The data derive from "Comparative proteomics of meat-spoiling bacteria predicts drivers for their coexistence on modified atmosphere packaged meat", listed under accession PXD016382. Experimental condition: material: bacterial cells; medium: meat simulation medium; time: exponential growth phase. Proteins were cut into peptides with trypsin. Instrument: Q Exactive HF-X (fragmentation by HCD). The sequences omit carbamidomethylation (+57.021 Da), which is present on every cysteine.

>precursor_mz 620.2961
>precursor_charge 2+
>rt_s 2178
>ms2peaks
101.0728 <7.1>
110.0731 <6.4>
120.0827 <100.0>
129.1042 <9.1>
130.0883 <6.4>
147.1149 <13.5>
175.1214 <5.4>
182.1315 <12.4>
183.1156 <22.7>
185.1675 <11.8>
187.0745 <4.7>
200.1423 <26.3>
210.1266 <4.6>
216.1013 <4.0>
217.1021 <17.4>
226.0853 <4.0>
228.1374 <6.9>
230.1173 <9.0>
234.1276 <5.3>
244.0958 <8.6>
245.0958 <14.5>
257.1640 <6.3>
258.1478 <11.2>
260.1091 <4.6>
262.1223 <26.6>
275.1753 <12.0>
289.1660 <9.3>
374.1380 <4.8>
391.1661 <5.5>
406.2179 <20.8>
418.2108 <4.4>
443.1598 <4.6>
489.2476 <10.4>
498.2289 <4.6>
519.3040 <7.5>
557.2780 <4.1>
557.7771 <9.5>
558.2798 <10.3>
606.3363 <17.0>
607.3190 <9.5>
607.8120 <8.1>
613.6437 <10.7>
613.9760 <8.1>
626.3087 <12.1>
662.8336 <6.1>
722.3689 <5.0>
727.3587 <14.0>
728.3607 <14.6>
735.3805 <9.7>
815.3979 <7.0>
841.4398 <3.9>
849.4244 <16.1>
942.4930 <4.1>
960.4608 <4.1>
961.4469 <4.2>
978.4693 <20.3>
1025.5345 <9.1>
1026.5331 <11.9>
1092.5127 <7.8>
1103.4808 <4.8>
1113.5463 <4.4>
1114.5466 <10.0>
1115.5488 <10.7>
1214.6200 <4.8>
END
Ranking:
* FNENESLMQK [0.99]
Modified residues: none
Molecular formula: C52H82N14O19S
Monoisotopic mass: 1238.5601 Da
Share of listed intensity explained: 51%
Backbone bonds with an ion: 9 of 9
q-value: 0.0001
Matched peaks: {"101.0728": "imm(Q)", "120.0827": "imm(F)", "129.1042": "y1-H2O", "130.0883": "y1-NH3", "147.1149": "y1", "216.1013": "int(NE-CO)", "226.0853": "int(NE-H2O)", "234.1276": "a2", "244.0958": "int(NE)", "245.0958": "b2-NH3", "257.1640": "y2-H2O", "258.1478": "y2-NH3", "260.1091": "int(MQ)", "262.1223": "b2", "275.1753": "y2", "374.1380": "b3-NH3", "391.1661": "b3", "406.2179": "y3", "519.3040": "y4", "606.3363": "y5", "735.3805": "y6", "849.4244": "y7", "960.4608": "y8-H2O", "961.4469": "y8-NH3", "978.4693": "y8", "1092.5127": "y9"}
Probably mixed in: QVADTQVGDTITHAENR, 3+, precursor 618.98. Ions: y1 175.1214, b2 228.1374, y2 289.1660, y3 418.2108, y4 489.2476, y5 626.3087, y6 727.3587, y10 1113.5463